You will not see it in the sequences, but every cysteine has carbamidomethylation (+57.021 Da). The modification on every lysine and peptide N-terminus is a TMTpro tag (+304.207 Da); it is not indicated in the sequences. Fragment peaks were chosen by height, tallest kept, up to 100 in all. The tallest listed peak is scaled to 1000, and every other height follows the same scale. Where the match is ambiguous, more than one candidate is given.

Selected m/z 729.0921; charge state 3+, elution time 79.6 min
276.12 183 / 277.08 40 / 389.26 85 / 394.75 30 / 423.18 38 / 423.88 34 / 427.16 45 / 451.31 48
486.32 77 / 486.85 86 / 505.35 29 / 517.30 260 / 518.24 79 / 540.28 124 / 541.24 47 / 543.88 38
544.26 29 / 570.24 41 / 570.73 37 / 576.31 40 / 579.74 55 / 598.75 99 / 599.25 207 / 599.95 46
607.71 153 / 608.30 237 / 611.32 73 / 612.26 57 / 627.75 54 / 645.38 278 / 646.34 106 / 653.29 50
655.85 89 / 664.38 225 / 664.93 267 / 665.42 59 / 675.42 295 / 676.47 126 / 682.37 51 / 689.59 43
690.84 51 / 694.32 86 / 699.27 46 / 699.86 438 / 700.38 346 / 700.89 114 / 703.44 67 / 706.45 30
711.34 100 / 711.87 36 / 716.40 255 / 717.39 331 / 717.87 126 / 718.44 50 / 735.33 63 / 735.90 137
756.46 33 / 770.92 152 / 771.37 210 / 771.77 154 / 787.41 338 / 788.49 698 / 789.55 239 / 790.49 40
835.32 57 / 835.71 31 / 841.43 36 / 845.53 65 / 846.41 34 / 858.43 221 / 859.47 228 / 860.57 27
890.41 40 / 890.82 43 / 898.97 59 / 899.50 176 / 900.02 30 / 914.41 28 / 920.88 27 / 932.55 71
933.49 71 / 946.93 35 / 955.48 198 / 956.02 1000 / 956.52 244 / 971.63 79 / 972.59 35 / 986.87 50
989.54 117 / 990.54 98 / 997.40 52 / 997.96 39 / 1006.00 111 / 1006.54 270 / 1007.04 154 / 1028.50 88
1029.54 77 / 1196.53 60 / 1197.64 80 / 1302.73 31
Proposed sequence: TVAVIGSGPAGLAAAQQLTR, 0.99
Modified residues: only the fixed ones | Formula: C89[13C]7H166N26[15N]2O29 | Monoisotopic mass: 2184.2551 Da | Mass error: -0.3 ppm | Share of listed intensity explained: 51% | Cleavages seen: 17 of 19 | Precursor neutral mass: 2184.254 Da
Peaks accounted for: 276.12 y2, 389.26 y3, 505.35 b2, 517.30 y4, 518.24 y4 iso1, 576.31 b3, 598.75 y12(2+) or b11-18(2+), 608.30 b11(2+), 645.38 y5, 646.34 y5 iso1, 664.38 b12(2+), 675.42 b4, 676.47 b4 iso1, 700.38 b13(2+), 716.40 y6, 735.90 b14(2+), 770.92 b15(2+), 787.41 y7, 788.49 b5, 789.55 b5 iso1, 845.53 b6, 846.41 b6 iso1, 858.43 y8, 899.50 b17(2+), 932.55 b7, 956.02 b18(2+), 989.54 b8, 1006.54 b19(2+), 1028.50 y10

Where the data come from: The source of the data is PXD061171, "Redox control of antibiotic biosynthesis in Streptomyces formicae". Origin (species): Streptomyces formicae. The sample: material: whole-cell biomass; medium: SFM agar; time: 5 days growth. Proteins were subjected to digestion with trypsin. Mass spectrometer: Orbitrap Eclipse. Fragmentation method: CID. Fragment m/z values are accurate only to about 0.5.